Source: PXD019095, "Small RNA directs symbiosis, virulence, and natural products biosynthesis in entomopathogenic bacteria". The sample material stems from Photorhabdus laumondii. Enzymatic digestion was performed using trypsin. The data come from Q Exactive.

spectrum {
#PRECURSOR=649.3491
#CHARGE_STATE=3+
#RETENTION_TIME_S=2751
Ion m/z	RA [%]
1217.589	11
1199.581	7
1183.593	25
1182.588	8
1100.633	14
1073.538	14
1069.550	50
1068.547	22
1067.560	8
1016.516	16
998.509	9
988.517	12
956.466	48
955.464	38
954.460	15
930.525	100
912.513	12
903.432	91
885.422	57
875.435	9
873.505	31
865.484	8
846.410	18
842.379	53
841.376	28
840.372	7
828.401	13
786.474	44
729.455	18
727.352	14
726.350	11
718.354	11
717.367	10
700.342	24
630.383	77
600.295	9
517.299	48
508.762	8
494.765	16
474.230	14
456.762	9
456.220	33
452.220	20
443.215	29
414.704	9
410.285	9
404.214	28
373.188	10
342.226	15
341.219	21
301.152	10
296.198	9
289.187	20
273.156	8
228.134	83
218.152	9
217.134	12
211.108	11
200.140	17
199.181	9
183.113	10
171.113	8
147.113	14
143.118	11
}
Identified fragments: y1 +K at 147.113, y2 +A at 218.152, y3 +A at 289.187, y4 +D at 404.214, y5 +I at 517.299, y6 +I at 630.383, y7 +V at 729.455, y8 +G at 786.474, y9 +S at 873.505, y10 +G at 930.525, y12 +GL at 1100.633, y17++ at 865.484, b4 at 474.230, b6 +PF at 718.354, b7 +Q at 846.410, b8 +G at 903.432, b8++ at 452.220, b9 +L at 1016.516, b9++ at 508.762, b10 +G at 1073.538, b12 +SG at 1217.589, y2-H2O at 200.140, y10-H2O at 912.513, y10-H2O++ at 456.762, b4-H2O at 456.220, b6-H2O at 700.342, b7-H2O at 828.401, b7-H2O++ at 414.704, b8-H2O at 885.422, b8-H2O++ at 443.215, b9-H2O at 998.509, b12-H2O at 1199.581, b12-H2O++ at 600.295, a8 at 875.435, a9 at 988.517, GL-CO internal at 143.118, GL internal at 171.113, GLG internal at 228.134, GSGV internal at 301.152, PFQ internal at 373.188
Likeliest peptide: ESTRPFQGLGSGVIIDAAK
Estimated confidence: almost certain, 99%
Formula: C85H140N24O28
Calculated mass: 1945.0269 Da
Precursor mass error: -0.7 ppm
Bond coverage: 15 of 18
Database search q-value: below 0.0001
Species: Photorhabdus laumondii
Observed mass: 1945.025 Da
Stretches of unproven order: E1-S2, T3-R4, P5-F6